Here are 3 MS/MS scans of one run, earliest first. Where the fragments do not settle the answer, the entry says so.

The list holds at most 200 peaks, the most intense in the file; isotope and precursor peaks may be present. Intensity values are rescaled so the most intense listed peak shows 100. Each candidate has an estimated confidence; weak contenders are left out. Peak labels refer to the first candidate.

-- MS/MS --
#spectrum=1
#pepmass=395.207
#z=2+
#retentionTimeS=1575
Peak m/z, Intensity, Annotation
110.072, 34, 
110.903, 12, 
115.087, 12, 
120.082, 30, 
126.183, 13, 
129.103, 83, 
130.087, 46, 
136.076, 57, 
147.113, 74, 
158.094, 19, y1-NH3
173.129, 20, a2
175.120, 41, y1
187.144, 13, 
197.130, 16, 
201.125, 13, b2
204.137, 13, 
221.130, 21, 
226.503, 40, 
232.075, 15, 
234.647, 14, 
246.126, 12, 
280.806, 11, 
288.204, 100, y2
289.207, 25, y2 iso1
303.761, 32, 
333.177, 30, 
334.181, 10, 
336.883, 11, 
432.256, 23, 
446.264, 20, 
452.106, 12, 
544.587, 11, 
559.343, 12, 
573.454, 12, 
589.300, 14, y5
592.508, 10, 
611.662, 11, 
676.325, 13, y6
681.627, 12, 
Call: LSDADLR
Confidence in the match: outside chance, 30%
Other contenders: LSDADIR, outside chance, 30%

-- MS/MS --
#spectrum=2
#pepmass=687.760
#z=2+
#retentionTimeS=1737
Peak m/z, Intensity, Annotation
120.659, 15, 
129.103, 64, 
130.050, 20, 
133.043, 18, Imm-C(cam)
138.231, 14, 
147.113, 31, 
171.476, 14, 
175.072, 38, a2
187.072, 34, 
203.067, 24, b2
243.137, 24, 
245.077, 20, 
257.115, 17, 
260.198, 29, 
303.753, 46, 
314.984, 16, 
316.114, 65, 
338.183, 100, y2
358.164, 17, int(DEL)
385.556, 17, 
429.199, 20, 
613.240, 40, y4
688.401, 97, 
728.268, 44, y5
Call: DSSDELDC[Carbamidomethyl]DYR
Confidence in the match: probable, 90%

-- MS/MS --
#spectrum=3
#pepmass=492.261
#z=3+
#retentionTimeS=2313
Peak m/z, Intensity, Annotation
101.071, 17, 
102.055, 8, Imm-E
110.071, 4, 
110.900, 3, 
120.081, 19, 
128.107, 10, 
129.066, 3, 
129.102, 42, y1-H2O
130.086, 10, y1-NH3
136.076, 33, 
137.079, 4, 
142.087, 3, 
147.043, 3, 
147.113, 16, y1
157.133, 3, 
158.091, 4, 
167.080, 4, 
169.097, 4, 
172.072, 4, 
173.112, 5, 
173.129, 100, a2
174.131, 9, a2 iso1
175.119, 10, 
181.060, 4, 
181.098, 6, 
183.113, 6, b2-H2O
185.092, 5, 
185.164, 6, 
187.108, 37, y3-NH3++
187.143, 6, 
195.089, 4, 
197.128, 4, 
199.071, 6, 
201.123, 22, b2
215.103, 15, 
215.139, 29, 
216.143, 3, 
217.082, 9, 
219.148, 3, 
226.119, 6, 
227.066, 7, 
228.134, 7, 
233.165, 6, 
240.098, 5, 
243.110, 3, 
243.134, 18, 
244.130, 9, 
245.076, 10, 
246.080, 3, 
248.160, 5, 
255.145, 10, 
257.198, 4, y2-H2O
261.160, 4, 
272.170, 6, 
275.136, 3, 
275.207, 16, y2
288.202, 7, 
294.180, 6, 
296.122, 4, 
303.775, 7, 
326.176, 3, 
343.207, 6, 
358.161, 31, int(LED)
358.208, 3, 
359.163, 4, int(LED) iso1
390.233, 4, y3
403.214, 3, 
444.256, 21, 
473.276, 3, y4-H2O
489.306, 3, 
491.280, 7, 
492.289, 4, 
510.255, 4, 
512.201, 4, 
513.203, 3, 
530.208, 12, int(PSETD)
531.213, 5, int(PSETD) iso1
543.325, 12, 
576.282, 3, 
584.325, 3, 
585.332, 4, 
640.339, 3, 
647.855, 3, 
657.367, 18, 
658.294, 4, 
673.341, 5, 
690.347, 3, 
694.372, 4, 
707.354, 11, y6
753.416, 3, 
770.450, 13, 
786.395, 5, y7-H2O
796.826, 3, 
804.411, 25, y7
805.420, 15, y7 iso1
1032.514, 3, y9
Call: TVLEDLPSETDKK
Confidence in the match: probable, 95%
Likely co-fragmented peptide: DVLNVTAPR (2+, m/z 492.78): 175.119 is y1, 215.103 is b2, 272.170 is y2, 343.207 is y3, 444.256 is y4, 543.325 is y5, 657.367 is y6, 770.450 is y7

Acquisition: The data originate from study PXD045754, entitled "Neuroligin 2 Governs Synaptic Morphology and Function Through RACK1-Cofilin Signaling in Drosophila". The sample was obtained from Drosophila melanogaster. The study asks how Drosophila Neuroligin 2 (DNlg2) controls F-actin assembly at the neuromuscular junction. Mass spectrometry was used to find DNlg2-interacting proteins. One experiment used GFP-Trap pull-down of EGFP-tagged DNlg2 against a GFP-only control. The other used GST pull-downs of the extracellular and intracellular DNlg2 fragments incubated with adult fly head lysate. Conditions of this sample: extract: affinity pull-down. Protease for the digest: trypsin. Instrument used: Q Exactive. Fragmentation used: HCD.